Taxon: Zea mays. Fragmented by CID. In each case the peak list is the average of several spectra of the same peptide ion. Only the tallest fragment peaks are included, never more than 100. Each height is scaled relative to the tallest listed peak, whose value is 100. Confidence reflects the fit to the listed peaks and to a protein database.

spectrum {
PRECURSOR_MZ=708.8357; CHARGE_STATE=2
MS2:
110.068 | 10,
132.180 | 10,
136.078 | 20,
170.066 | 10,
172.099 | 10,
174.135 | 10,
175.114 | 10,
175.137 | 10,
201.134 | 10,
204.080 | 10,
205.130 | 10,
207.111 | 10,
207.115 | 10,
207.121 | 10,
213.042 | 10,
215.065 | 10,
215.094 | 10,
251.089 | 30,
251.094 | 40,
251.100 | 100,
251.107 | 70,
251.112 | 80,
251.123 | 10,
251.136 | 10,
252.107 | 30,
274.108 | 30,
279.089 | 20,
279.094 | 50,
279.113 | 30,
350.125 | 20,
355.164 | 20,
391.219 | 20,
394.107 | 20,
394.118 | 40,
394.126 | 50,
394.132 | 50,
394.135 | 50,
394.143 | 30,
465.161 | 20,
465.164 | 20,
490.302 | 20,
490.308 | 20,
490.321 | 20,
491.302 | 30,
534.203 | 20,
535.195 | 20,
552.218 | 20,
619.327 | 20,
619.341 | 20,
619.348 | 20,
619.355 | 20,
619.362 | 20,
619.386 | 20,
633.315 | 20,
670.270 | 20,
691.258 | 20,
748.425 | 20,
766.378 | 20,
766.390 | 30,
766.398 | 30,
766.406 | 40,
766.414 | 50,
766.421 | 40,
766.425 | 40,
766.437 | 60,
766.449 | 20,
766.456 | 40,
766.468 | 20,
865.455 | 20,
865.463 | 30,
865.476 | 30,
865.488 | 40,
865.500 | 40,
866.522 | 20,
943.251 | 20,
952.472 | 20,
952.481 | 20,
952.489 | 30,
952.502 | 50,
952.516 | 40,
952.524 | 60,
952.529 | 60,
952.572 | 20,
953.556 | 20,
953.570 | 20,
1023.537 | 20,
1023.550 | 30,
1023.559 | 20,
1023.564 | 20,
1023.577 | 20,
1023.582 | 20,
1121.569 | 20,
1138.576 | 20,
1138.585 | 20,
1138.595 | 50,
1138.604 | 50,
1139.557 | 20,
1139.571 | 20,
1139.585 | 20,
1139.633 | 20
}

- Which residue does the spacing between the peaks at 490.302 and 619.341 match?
  The step is 129.039; glutamate (E) has residue mass 129.043 and matches it.

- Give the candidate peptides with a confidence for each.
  {"DYDASVFETTIR": "99%"}

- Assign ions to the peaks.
  136.078 imm(Y), 175.114 y(1), 251.100 a(2), 279.094 b(2), 394.126 b(3), 465.161 b(4), 490.302 y(4), 619.341 y(5), 766.406 y(6), 865.476 y(7), 952.516 y(8), 1023.550 y(9), 1121.569 y(10)-NH3, 1138.576 y(10)

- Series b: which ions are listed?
  b2, b3 and b4.